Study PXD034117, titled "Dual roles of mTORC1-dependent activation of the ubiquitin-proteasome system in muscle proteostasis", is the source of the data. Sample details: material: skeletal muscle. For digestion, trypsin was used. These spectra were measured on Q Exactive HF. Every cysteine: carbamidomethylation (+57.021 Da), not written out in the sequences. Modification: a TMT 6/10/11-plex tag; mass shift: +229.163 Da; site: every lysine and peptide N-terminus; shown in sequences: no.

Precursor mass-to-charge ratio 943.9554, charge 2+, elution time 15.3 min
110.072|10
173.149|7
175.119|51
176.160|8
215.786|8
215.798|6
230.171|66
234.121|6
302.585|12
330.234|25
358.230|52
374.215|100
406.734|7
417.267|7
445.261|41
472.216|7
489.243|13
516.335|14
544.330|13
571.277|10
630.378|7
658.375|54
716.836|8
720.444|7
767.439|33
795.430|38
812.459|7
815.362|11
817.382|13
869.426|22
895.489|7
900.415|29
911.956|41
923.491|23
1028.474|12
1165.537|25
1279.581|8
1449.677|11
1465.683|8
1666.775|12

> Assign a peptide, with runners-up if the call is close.
  QSVNHQM[Oxidation]AQEDAQR	0.99

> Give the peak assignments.
y1 at 175.119, y3 at 374.215, y4 at 489.243, y7 at 817.382, b1 at 358.230, b2 at 445.261, b3 at 544.330, b4 at 658.375, b5 at 795.430, b6 at 923.491, y4-NH3 at 472.216, y8-CH4SO at 900.415, y9-CH4SO at 1028.474, y10-CH4SO at 1165.537, y11-CH4SO at 1279.581, y13-CH4SO at 1465.683, a1 at 330.234, a2 at 417.267, a3 at 516.335, a4 at 630.378, a5 at 767.439, precursor-CH4SO++ at 911.956, immonium H at 110.072, whole tag at 230.171

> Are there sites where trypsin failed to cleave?
There are none.

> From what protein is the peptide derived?
Annexin A7 (Anxa7, Q07076), residues 310 to 323.